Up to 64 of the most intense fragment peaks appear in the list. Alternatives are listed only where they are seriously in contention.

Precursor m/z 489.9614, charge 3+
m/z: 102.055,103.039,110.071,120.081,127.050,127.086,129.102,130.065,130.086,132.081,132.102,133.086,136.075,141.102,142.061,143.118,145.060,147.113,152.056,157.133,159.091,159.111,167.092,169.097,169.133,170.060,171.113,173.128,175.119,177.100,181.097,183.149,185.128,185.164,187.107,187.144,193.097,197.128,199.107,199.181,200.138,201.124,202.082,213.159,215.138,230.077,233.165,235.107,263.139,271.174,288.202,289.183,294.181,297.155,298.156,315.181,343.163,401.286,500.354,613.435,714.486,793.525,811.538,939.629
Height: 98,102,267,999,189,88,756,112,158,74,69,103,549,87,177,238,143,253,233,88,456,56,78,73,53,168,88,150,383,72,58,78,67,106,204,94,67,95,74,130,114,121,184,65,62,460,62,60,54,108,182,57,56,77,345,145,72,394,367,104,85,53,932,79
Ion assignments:
y1 175.119
y2 288.202
y3 401.286
y4 500.354
y5 613.435
y6 714.486
y7 811.538
y8 939.629
b2 230.077
b3 343.163
y2-NH3 271.174
y7-H2O 793.525
a1 145.060
a2 202.082
W immonium 159.091
Best candidate: [+57.0215]-DGIWKPTLVILR
Match probability: 0.65
Also possible: D[+57.0215]GIWKPTLVILR (0.10); something else (0.25)
Measured neutral mass: 1466.862 Da

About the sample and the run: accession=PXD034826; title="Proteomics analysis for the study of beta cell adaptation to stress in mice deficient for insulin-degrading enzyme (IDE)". The sample is from Mus musculus. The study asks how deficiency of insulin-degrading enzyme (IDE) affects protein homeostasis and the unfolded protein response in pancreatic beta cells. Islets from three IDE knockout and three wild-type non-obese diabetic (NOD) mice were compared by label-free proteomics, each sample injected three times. Sample details: strain: NOD; material: pancreatic islets. Peptides were generated by digestion with trypsin. Run on timsTOF. Processing: isotope clusters collapsed and converted to charge 1; other peaks left as measured.